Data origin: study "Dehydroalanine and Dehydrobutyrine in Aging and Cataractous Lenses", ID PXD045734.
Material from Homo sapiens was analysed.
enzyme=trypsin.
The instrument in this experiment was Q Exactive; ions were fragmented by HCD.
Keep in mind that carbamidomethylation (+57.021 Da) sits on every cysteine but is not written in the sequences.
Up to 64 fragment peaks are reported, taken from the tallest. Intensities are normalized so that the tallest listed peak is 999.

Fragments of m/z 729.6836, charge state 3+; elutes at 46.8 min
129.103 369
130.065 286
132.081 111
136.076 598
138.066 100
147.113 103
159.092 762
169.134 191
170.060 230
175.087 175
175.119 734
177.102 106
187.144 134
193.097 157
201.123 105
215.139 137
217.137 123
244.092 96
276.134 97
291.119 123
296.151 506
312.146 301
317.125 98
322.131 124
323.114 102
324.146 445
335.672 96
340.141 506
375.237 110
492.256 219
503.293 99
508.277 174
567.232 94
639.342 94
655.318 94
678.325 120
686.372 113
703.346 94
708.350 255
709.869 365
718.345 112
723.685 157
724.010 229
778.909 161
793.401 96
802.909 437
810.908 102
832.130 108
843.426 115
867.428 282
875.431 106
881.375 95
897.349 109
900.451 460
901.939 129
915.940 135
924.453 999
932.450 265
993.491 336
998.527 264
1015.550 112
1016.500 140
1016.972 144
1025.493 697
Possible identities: {"HW(ox)NEWGAFQPQMQSLRR": 0.60, "HWNEW(ox)GAFQPQMQSLRR": 0.10}
The site of the modification is ambiguous.
Assigned peaks (best match): y1 175.119 | y8 1015.550 | y8(2+) 508.277 | y12(2+) 709.869 | y13(2+) 802.909 | y14(2+) 867.428 | y15(2+) 924.453 | y16(2+) 1025.493 | b2 340.141 | y8-NH3 998.527 | y15-NH3(2+) 915.940 | y16-NH3(2+) 1016.972 | b2-H2O 322.131 | a2 312.146 | parent-H2O(3+) 723.685 | parent-NH3(3+) 724.010 | int(SL) 201.123 | int(NE) 244.092 | int(FQ) 276.134 | int(W(ox)N) 317.125 | imm W 159.092